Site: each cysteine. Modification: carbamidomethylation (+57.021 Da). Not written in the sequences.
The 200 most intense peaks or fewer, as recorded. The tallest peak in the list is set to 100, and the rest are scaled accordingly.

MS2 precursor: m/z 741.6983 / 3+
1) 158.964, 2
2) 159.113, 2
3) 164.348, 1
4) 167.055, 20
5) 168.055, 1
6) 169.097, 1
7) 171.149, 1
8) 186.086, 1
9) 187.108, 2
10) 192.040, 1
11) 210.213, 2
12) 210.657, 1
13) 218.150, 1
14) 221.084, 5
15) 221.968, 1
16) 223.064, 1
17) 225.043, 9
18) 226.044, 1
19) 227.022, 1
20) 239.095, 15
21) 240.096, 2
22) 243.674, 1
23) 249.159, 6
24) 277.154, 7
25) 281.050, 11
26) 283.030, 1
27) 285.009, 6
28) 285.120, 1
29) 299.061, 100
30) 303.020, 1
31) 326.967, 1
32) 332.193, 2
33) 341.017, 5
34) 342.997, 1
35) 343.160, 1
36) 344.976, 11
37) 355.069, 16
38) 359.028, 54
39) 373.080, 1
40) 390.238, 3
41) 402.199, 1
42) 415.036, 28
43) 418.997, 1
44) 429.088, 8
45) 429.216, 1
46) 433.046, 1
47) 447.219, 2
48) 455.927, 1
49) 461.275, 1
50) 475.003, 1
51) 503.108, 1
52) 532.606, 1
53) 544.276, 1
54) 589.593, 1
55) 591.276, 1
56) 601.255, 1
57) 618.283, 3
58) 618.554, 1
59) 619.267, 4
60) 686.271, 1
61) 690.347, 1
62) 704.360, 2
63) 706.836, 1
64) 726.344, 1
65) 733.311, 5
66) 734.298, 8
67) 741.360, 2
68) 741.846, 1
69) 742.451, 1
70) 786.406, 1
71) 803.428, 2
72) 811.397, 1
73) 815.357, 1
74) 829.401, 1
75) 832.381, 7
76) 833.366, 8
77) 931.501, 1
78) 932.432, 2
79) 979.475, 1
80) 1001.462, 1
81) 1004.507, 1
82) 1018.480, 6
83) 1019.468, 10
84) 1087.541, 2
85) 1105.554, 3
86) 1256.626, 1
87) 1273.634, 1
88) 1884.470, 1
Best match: IYLANEVSNTVSVVDGN(deam)DNAK [high, 90%]
Molecular formula: C94H151N25O37; Theoretical neutral mass: 2222.0703 Da; Precursor error: +1.3 ppm; Share of listed intensity explained: 16%; Bonds covered: 15 of 20; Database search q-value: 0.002; Source protein: 40-residue YVTN family beta-propeller repeat protein (NVIE_012200, A0A060HIV7); Location: 68-88; Species: Nitrososphaera viennensis; Observed mass: 2222.073 Da
Assignments:
218.150: y2+
249.159: a2+
277.154: b2+
332.193: y3+
390.238: b3+
447.219: y4+
461.275: b4+
601.255: y6-H2O+
619.267: y6+
704.360: b6+
734.298: y7+
786.406: b7-NH3+
803.428: b7+
815.357: y8-H2O+
833.366: y8+
932.432: y9+
1001.462: y10-H2O+
1004.507: b9+
1019.468: y10+
1087.541: b10-H2O+
1105.554: b10+
1273.634: b12-H2O+

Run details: The sample is from Nitrososphaera viennensis EN76. Conditions of this sample: strain: EN76; material: membrane fraction; medium: freshwater medium with ammonium chloride and pyruvate; setting: continuous bioreactor culture; extract: n-dodecyl-beta-D-maltoside solubilised membrane proteins, gel bands. Proteins were cut into peptides with trypsin. The measurements were made on Q Exactive HF. Fragment peaks have been charge-reduced to 1+ wherever their charge could be determined.